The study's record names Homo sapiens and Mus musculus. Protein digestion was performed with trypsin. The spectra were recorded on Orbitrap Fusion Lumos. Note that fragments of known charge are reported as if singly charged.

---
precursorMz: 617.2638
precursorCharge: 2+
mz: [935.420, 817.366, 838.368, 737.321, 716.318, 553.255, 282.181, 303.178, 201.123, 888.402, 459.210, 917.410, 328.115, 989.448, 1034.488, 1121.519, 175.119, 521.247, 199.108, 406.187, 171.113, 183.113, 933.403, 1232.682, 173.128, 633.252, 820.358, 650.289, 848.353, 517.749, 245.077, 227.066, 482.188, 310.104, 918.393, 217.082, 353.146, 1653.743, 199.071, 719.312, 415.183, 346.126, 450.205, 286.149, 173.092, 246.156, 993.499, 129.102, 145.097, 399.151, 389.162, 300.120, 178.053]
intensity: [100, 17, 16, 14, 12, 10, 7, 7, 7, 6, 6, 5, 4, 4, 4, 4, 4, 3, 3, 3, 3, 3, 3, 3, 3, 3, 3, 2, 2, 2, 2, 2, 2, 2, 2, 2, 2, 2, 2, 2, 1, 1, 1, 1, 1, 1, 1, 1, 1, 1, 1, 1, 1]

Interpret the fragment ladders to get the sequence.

Since the precursor at m/z 617.2638 has charge 2+, its neutral mass is 1232.513 Da.

y series, C-terminal residue first, counted from water plus a proton (19.018):
y1 175.119: +156.101 = R
y2 246.156: +71.037 = A
y3 406.187: +160.031 = C(+57.02)
y4 553.255: +147.068 = F
y5 716.318: +163.063 = Y
y6 817.366: +101.048 = T
y7 888.402: +71.036 = A
y8 989.448: +101.046 = T
From the last y ion to the intact peptide (MH+): 244.07 = a gap that could be D + E, or M(+15.99) + P

Beginning at a proton (1.007), read the b ions from the N-terminus:
b2 245.077: +244.070 = a gap that could be D + E, or M(+15.99) + P
b3 346.126: +101.049 = T

These steps get as far as <gap 244.070>TATYFC[+57.0215]AR, leaving the gaps open.

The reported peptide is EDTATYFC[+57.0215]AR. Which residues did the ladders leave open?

244.070 Da is ED, whose residues add up to 244.070.
Peptide mass: 1232.513 Da (calculated).

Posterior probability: 99%
Explained peaks: 817.366 = y6, 716.318 = y5, 553.255 = y4, 888.402 = y7, 328.115 = b3-H2O, 989.448 = y8, 175.119 = y1, 406.187 = y3, 245.077 = b2, 227.066 = b2-H2O, 217.082 = a2, 346.126 = b3, 246.156 = y2, 399.151 = b4-H2O, 389.162 = y3-NH3